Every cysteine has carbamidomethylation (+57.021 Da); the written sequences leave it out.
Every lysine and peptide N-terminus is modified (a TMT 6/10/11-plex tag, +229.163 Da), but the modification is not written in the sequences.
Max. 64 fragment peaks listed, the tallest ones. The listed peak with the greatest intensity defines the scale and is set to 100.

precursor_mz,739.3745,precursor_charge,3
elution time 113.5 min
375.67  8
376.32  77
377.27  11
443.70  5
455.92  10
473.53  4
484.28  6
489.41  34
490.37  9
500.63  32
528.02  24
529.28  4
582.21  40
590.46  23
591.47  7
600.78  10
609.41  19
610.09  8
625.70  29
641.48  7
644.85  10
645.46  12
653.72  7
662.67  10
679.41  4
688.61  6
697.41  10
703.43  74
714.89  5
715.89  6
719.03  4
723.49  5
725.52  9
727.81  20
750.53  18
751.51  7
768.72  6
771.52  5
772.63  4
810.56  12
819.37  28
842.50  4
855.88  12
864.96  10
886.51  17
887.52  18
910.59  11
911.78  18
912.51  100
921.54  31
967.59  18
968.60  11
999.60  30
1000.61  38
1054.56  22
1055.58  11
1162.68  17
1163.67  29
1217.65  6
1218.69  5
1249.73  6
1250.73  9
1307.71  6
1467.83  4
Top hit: AS(fo)LNGADIYSGCCTLK 0.80; anything else 0.20
Peak assignments: 376.32 (y1), 377.27 (y1 isotope), 455.92 (y5^2+), 484.28 (y6^2+), 489.41 (y2), 490.37 (y2 isotope), 500.63 (b8^2+), 528.02 (y7^2+), 529.28 (b3), 582.21 (b9^2+), 590.46 (y3), 591.47 (y3 isotope), 609.41 (y8^2+), 625.70 (b10^2+), 644.85 (b11-18^2+), 723.49 (y10^2+), 750.53 (y4), 751.51 (y4 isotope), 771.52 (b6), 886.51 (b7), 910.59 (y5), 967.59 (y6), 968.60 (y6 isotope), 999.60 (b8), 1054.56 (y7), 1055.58 (y7 isotope), 1162.68 (b9), 1217.65 (y8), 1218.69 (y8 isotope), 1249.73 (b10)

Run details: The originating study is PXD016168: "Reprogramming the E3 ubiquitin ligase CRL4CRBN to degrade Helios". Material from Homo sapiens was analysed. The sample: run type: fraction series; strain: Jurkat; material: cells; health: T-cell acute lymphoblastic leukemia cell line; time: 4 hours; tmt channels: vehicle (DMSO) x3, ALV1 1 µM, ALV2 1 µM; fraction: 17. For digestion, trypsin was used. Recorded with CID fragmentation (instrument: Orbitrap Fusion Lumos). Fragments were measured at unit resolution, so match them within 0.5 m/z.